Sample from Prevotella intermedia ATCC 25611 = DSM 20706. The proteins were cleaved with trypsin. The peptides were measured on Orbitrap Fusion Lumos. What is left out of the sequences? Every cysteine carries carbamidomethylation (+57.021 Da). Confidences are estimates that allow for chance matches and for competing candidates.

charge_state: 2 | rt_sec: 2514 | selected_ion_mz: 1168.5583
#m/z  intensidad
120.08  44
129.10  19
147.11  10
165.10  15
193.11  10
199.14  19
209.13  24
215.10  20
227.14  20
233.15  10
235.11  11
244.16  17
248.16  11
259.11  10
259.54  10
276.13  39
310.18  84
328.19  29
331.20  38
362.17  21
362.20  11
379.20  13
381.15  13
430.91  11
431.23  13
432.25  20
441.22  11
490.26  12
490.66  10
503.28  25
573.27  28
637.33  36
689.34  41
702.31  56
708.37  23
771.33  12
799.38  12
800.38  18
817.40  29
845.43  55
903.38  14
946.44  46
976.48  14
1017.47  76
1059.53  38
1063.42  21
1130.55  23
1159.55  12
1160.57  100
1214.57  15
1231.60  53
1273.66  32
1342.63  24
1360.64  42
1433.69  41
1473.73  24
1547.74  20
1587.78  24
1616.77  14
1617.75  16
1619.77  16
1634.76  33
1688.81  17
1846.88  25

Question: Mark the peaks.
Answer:
147.11,y1 +K
248.16,y2 +T
362.20,y3 +N
490.26,y4 +Q
637.33,y5 +F
708.37,y6 +A
845.43,y7 +H
1017.47,y9 +GD
1130.55,y10 +I
1231.60,y11 +T
1360.64,y12 +E
1473.73,y13 +L
1587.78,y14 +N
1688.81,y15 +T
215.10,b2 +VD
362.17,b3 +F
976.48,b9
1846.88,b17
129.10,y1-H2O
1214.57,y11-NH3
1342.63,y12-H2O
1159.55,p-H2O²⁺
381.15,int GDHA
120.08,F immonium

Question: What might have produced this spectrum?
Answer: VDFQGTTNLETIGDHAFQNTK
How sure: secure, 99%